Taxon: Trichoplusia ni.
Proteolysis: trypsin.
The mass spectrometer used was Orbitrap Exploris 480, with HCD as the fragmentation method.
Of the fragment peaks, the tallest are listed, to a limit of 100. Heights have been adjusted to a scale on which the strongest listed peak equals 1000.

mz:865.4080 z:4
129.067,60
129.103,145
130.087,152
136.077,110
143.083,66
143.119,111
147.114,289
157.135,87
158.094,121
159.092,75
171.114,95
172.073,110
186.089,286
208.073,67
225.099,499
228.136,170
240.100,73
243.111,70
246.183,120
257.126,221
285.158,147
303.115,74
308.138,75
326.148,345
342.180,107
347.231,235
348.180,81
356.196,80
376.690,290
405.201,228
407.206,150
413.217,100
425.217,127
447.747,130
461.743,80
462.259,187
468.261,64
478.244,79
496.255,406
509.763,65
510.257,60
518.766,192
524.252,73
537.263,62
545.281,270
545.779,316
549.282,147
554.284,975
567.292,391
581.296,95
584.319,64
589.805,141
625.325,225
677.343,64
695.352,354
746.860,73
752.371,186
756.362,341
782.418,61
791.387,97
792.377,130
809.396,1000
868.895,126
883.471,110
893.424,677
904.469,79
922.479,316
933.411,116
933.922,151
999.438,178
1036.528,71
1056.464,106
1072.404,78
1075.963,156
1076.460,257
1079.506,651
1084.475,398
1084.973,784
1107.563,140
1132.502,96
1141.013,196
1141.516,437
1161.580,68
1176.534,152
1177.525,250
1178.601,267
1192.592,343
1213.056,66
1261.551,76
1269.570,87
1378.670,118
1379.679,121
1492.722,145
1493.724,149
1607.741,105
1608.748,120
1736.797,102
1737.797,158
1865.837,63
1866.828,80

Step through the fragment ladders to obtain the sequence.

The precursor m/z of 865.4080 at charge 4+ translates to a neutral mass of 3457.603 Da.

From a start of water plus a proton (19.018), the y ions read from the C-terminal end:
y1 147.114: +128.096 = K
y2 246.183: +99.069 = V
y3 347.231: +101.048 = T
y4 462.259: +115.028 = D
y5 625.325: +163.066 = Y
y6 756.362: +131.037 = M
y7 893.424: +137.062 = H
y8 1079.506: +186.082 = W
y9 1192.592: +113.086 = L/I
y10 1378.670: +186.078 = W
y11 1492.722: +114.052 = N
y12 1607.741: +115.019 = D
y13 1736.797: +129.056 = E
y14 1865.837: +129.040 = E
Remainder from the last y ion to MH+: 1592.77 = residues not identified by this step

Here is the b series, read from the N-terminus and starting from a proton (1.007):
b2 225.099: +224.092 = a mass that would fit H + S
b3 326.148: +101.049 = T
b4 425.217: +99.069 = V
b5 496.255: +71.038 = A
b6 567.292: +71.037 = A
b7 695.352: +128.060 = Q
b8 752.371: +57.019 = G
b9 809.396: +57.025 = G
b10 922.479: +113.083 = L/I
b11 1036.528: +114.049 = N
b12 1107.563: +71.035 = A
b13 1178.601: +71.038 = A

b 1178.601 plus y 1865.837 differs from the neutral mass plus two protons by 415.18 = residues not identified by this step

From these steps alone: {224.092}TVAAQGGLNAA{415.18}EEDNWLWHMYDTVK. Any L could be I.

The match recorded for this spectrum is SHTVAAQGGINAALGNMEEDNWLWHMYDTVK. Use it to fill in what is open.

224.092: SH, 224.091 by calculation
415.18: LGNM, 415.189 by calculation
Calculated mass 3457.582 Da; observed 3457.603 Da.

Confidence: 0.90
Annotation:
129.10 → y1-H2O
130.09 → y1-NH3
136.08 → imm. Y
143.08 → internal AA
143.12 → internal VA-CO
147.11 → y1
158.09 → internal QG-CO
159.09 → imm. W
171.11 → internal VA
172.07 → internal GN
186.09 → internal QG
225.10 → b2
228.14 → internal IN
243.11 → internal QGG
246.18 → y2
257.13 → internal AQG
285.16 → internal GIN
303.12 → internal GNM
308.14 → b3-H2O
326.15 → b3
342.18 → internal GGIN
347.23 → y3
348.18 → b7^2
356.20 → internal QGGI
376.69 → b8^2
405.20 → b9^2
407.21 → b4-H2O
425.22 → b4
461.74 → b10^2
462.26 → y4
468.26 → a5
478.24 → b5-H2O
496.26 → b5
509.76 → b11-H2O^2
510.26 → b11-NH3^2
518.77 → b11^2
545.28 → b12-H2O^2
545.78 → b12-H2O^2 iso1
549.28 → b6-H2O
554.28 → b12^2
567.29 → b6
589.81 → b13^2
625.33 → y5
677.34 → b7-H2O
695.35 → b7
746.86 → y11^2
752.37 → b8
756.36 → y6
791.39 → b9-H2O
809.40 → b9
868.90 → y13^2
893.42 → y7
904.47 → b10-H2O
922.48 → b10
933.41 → y14^2
1036.53 → b11
1075.96 → y17-NH3^2
1076.46 → y17-NH3^2 iso1
1079.51 → y8
1084.48 → y17^2
1084.97 → y17^2 iso1
1107.56 → b12
1132.50 → y18-NH3^2
1141.01 → y18^2
1141.52 → y18^2 iso1
1161.58 → b13-NH3
1176.53 → y19^2
1178.60 → b13
1192.59 → y9
1378.67 → y10
1379.68 → y10 iso1
1492.72 → y11
1493.72 → y11 iso1
1607.74 → y12
1608.75 → y29-H2O^2
1736.80 → y13
1737.80 → y13 iso1
1865.84 → y14
1866.83 → y14 iso1